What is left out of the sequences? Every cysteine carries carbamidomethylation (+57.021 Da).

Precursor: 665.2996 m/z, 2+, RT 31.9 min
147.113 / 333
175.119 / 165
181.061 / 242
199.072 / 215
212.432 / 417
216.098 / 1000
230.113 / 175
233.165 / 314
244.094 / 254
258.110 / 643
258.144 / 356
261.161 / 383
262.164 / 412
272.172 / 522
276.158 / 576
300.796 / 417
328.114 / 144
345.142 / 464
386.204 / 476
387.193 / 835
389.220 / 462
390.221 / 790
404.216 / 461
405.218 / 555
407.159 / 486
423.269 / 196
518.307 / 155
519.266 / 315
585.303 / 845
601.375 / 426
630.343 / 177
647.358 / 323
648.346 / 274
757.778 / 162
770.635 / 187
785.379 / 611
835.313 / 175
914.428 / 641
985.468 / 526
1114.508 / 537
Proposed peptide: SQEAEAEPSEPR
How sure: 99%
Modified residues: none | Molecular formula: C53H84N16O24 | Precursor mass error: +0.2 ppm | Matched intensity: 34% | Cleavages seen: 7 of 11 | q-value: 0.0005 | Organism: Rattus norvegicus | Measured neutral mass: 1328.585 Da
Ions assigned: y1 at 175.119; b2-NH3 at 199.072; b2 at 216.098; y2 at 272.172; b3-NH3 at 328.114; b3 at 345.142; y5 at 585.303; y7 at 785.379; y8 at 914.428; y9 at 985.468; y10 at 1114.508

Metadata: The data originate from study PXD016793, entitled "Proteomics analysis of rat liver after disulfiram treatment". The sample derives from Rattus norvegicus. Sample conditions: strain: Sprague-Dawley; material: liver; treatment: none (standard diet alone); dose: 0 mg/kg body weight; medium: standard diet; time: 12 weeks. Proteolysis was carried out with trypsin. Fragmentation: HCD; instrument: Q Exactive.